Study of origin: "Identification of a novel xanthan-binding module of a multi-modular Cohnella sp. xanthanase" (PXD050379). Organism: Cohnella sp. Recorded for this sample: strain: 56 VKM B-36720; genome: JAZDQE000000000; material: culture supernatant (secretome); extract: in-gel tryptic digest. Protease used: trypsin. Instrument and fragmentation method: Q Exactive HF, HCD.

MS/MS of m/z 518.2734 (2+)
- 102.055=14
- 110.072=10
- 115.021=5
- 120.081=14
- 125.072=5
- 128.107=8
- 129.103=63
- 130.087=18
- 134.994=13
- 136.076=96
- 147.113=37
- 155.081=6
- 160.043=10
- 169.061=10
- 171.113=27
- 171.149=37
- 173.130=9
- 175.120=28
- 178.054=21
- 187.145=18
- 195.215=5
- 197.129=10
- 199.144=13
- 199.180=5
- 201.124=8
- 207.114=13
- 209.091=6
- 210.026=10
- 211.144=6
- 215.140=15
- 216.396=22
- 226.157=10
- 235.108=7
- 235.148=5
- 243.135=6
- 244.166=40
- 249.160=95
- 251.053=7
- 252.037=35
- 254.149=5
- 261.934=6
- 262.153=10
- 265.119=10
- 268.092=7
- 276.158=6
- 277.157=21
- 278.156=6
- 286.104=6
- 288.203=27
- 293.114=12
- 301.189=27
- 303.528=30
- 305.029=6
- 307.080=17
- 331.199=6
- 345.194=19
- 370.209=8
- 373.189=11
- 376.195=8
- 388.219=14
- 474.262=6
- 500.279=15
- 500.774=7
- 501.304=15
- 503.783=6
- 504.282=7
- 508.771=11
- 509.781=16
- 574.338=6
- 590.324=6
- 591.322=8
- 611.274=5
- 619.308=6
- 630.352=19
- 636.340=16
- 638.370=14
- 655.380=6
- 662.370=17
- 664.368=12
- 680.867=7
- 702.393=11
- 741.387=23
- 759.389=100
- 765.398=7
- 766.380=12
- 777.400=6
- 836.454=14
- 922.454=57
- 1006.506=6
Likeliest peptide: IYEELGSPK (confidence 99%)
PTMs: none; Monoisotopic mass: 1034.5284 Da; From protein: Carbohydrate ABC transporter substrate-binding protein (CUT1 family) (DFP98_13841, A0A3D9I4F9); Protein positions: 192-200
What each peak is: 147.113 = y1, 244.166 = y2, 331.199 = y3, 388.219 = y4, 501.304 = y5, 630.352 = y6, 759.389 = y7, 922.454 = y8, 277.157 = b2, 129.103 = y1-H2O, 130.087 = y1-NH3, 226.157 = y2-H2O, 370.209 = y4-H2O, 249.160 = a2, 102.055 = imm. E, 136.076 = imm. Y